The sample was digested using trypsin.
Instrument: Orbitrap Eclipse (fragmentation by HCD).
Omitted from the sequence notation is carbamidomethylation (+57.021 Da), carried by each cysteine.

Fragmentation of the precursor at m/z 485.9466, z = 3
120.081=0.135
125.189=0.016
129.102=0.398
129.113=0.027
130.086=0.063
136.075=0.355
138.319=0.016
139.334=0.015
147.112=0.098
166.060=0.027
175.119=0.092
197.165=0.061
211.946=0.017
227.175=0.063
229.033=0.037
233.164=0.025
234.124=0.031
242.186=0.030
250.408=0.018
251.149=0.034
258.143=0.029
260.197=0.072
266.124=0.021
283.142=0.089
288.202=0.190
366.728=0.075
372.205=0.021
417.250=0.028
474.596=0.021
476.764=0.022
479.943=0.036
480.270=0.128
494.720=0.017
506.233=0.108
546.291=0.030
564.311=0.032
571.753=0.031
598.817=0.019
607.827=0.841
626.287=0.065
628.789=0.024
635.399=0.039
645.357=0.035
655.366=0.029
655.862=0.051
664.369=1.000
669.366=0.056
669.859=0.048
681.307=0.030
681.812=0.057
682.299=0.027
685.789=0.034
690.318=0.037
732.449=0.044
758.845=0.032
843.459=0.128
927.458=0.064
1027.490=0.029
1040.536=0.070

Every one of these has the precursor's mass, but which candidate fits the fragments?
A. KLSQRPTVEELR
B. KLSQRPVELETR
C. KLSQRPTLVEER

(A)

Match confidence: secure, 99%
Fragment ions: 129.113 (R immonium), 175.119 (y1), 242.186 (b2), 288.202 (y2), 417.250 (y3), 479.943 (prec-H2O³⁺), 480.270 (prec-NH3³⁺), 546.291 (y4), 564.311 (y9²⁺), 598.817 (y10-H2O²⁺), 607.827 (y10²⁺), 645.357 (y5), 655.366 (y11-H2O²⁺), 655.862 (y11-NH3²⁺), 664.369 (y11²⁺), 843.459 (y7)